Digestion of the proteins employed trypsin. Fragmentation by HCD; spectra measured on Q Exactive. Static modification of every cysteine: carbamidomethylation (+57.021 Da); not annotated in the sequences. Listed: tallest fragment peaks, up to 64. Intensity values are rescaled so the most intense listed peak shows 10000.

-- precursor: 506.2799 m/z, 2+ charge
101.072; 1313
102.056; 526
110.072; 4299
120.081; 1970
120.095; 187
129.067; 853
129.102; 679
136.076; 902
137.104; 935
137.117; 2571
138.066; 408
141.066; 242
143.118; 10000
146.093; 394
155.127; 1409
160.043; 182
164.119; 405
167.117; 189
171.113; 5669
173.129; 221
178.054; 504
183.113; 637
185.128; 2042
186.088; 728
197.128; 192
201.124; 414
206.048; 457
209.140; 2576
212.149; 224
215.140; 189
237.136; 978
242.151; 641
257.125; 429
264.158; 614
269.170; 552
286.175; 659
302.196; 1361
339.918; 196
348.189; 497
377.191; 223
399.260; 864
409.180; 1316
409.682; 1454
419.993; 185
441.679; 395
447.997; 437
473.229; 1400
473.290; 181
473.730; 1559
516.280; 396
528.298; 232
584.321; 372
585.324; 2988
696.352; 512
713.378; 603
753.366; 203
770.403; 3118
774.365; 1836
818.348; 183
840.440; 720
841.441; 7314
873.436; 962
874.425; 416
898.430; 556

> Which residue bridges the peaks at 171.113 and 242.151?
The observed gap, 71.038, agrees with the residue mass of alanine (A), 71.037.

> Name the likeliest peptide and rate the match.
AVAGQGELTR(+10) [near certain]

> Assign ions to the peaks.
185.13 y(1)
286.18 y(2)
399.26 y(3)
528.30 y(4)
585.32 y(5)
713.38 y(6)
770.40 y(7)
841.44 y(8)
171.11 b(2)
242.15 b(3)
167.12 y(1)-H2O
696.35 y(6)-NH3
348.19 y(6)-H2O(2+)
377.19 y(7)-NH3(2+)
143.12 a(2)
129.07 internal AG
186.09 internal GQ
197.13 internal LT-H2O
215.14 internal LT
257.13 internal AGQ
101.07 imm Q
102.06 imm E